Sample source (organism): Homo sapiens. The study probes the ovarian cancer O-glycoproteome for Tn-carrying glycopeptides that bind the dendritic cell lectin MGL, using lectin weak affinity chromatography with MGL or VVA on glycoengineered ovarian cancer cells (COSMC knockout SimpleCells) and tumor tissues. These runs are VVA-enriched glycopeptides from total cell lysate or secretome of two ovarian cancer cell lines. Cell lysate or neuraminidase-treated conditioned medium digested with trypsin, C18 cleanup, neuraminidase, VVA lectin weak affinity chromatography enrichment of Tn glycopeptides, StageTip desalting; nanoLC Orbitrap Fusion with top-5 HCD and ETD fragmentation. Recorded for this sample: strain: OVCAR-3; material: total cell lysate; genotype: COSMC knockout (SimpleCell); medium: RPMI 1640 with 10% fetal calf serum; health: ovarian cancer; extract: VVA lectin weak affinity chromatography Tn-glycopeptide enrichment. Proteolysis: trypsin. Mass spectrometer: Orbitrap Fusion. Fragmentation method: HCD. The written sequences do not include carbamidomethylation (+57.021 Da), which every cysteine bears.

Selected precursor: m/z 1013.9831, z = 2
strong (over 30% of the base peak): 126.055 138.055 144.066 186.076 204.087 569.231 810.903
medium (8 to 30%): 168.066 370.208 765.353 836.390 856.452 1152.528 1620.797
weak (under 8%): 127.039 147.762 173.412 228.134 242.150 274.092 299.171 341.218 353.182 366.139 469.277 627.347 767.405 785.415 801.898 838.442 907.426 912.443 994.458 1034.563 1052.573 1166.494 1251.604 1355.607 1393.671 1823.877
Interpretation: VQAAVGT(+203.08)S(+203.08)AAPVPSDNH 50%; alternatively VQAAVGTSAAPVPS(+203.08)DN(+203.08)H 35%
The peaks do not settle the modification site.
Protein's organism: Homo sapiens; Precursor neutral mass: 2025.952 Da
Matched peaks for the first candidate: 569.231 is y5 | 765.353 is y7 | 836.390 is y8 | 907.426 is y9 | 228.134 is b2 | 299.171 is b3 | 370.208 is b4 | 469.277 is b5 | 353.182 is b4-17